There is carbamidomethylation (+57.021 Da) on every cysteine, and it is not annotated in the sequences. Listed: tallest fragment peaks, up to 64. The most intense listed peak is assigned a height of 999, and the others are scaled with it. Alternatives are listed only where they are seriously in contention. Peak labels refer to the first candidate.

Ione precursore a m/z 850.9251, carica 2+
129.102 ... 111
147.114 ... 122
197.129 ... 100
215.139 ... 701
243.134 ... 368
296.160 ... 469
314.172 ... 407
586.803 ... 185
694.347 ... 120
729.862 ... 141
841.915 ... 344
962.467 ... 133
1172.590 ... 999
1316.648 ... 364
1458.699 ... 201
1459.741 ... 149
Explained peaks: 129.102 = y1-H2O | 147.114 = y1 | 215.139 = a2 | 243.134 = b2 | 296.160 = b3-H2O | 314.172 = b3 | 586.803 = y10(2+) | 694.347 = y13(2+) | 729.862 = y14(2+) | 841.915 = parent-H2O(2+) | 962.467 = y8 | 1172.590 = y10 | 1316.648 = y12 | 1458.699 = y14
Top hit: EIAAGSPLTVDRDNDK
How sure: high, 90%
Calculated monoisotopic mass: 1699.8377 Da
Precursor mass error: -1.2 ppm
Share of listed intensity explained: 95%
Backbone bonds with an ion: 6 of 15
Taxon: Paracoccus denitrificans
Precursor neutral mass: 1699.836 Da

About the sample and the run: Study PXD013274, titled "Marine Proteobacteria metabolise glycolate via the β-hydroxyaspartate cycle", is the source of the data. The material is from Paracoccus denitrificans PD1222. Conditions of this sample: strain: PD1222; material: cells; time: mid-exponential phase; extract: SDS lysate, tryptic peptides (SP3). The digestion used trypsin. Run on Q Exactive.